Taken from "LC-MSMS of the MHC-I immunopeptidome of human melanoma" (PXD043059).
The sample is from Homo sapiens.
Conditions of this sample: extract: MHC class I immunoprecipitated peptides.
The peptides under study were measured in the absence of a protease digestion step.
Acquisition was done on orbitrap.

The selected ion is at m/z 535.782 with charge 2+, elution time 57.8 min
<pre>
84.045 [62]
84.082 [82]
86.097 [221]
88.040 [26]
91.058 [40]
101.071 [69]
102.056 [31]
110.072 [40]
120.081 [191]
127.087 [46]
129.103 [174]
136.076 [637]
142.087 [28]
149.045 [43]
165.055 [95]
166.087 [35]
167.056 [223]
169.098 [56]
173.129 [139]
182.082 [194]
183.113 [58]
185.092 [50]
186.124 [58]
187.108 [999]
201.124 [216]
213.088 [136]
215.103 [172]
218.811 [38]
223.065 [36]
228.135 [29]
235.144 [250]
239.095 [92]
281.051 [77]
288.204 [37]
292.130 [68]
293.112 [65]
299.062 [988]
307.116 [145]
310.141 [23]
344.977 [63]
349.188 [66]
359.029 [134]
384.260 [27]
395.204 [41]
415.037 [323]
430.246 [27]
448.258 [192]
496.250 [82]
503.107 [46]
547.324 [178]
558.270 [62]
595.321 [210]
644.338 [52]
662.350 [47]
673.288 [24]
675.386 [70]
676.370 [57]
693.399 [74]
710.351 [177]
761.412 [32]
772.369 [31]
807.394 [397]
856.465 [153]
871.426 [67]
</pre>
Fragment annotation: 187.11: a2+; 136.08: immonium Y; 182.08: y1+; 448.26: int. VYGK; 215.10: b2+; 856.47: y7+; 84.08: immonium K-NH3; 693.40: y6+; 101.07: immonium Q; 292.13: y2-H2O+; 349.19: int. YGK; 293.11: y2-NH3+; 84.05: immonium Q-NH3; 676.37: y6-NH3+; 644.34: b6-H2O+; 662.35: b6+; 761.41: b7+; 384.26: int. GKVV; 88.04: a1+; 310.14: y2+
Suggested sequence: DVYGKVVQY
P(correct): 99%
PTMs: none; Formula: C50H75N11O15; Explained intensity: 36%; Bonds covered: 5 of 8; Residues whose order the peaks leave open: D1-V2, G4-V6